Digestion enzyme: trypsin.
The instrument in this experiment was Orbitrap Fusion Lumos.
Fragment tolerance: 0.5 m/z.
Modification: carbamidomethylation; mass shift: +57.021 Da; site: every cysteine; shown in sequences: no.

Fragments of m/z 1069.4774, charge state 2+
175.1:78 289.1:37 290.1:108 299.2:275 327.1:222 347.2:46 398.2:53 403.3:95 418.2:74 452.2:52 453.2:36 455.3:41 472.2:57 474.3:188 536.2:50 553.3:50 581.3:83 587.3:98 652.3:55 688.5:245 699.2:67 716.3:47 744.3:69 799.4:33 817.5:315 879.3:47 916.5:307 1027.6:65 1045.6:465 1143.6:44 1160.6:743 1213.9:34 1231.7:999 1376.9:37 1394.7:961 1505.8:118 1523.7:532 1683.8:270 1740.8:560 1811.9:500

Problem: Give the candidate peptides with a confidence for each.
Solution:
* YYAGCEYADEVETLAIDR | 0.99

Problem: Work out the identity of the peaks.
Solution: 1231.7 -> y11; 1394.7 -> y12; 1160.6 -> y10; 1740.8 -> y15; 1523.7 -> y13; 1811.9 -> y16; 1045.6 -> y9; 817.5 -> y7; 916.5 -> y8; 299.2 -> a2; 1683.8 -> y14; 688.5 -> y6; 327.1 -> b2; 474.3 -> y4; 1505.8 -> y13-H2O; 290.1 -> y2; 587.3 -> y5; 403.3 -> y3; 581.3 -> y10++; 175.1 -> y1; 744.3 -> b6; 1027.6 -> y9-H2O; 398.2 -> b3; 716.3 -> a6; 879.3 -> a7; 1143.6 -> y10-NH3; 455.3 -> b4; 799.4 -> y7-H2O

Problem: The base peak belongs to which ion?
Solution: The ion at m/z 1231.7 is y11, corresponding to the last 11 residues (ADEVETLAIDR), charge 1+.

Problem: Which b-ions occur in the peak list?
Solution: b2, b3, b4 and b6.